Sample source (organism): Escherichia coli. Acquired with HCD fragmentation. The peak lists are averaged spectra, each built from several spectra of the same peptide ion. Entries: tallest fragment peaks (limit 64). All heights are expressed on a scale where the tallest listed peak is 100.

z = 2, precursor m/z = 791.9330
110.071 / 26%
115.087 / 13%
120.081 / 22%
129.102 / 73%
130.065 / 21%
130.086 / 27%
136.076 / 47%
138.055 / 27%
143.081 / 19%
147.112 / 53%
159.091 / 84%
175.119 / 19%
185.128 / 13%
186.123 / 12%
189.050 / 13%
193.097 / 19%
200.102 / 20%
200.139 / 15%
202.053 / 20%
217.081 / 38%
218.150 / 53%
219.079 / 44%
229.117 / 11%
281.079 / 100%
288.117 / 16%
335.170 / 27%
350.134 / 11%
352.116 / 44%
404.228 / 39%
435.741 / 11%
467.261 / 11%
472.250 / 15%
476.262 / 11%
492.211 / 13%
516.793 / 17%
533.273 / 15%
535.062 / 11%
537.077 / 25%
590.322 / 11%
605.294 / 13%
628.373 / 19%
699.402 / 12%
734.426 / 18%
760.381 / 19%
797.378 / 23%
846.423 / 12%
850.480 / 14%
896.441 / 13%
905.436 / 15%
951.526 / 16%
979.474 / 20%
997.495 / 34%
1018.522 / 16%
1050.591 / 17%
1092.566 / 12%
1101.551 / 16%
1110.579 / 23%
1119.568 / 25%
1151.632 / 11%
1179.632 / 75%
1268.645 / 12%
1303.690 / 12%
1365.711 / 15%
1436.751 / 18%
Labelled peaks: 129.102 is y1-H2O, 130.086 is y1-NH3, 147.112 is y1, 159.091 is imm. W, 200.139 is y2-H2O, 218.150 is y2, 229.117 is b2, 404.228 is y3, 467.261 is b9-H2O++, 472.250 is b4, 476.262 is b9++, 516.793 is b10-H2O++, 533.273 is y4, 590.322 is b11++, 734.426 is y13++, 850.480 is b8, 951.526 is b9, 1050.591 is b10, 1151.632 is a11, 1179.632 is b11, 1365.711 is b12, 1436.751 is b13
Leading candidate: DISRPAPITVEWAK - 99%
Mods: none | Bond coverage: 9 of 13 | Organism: Escherichia coli | Order taken from the database: S3-R4, P5-I8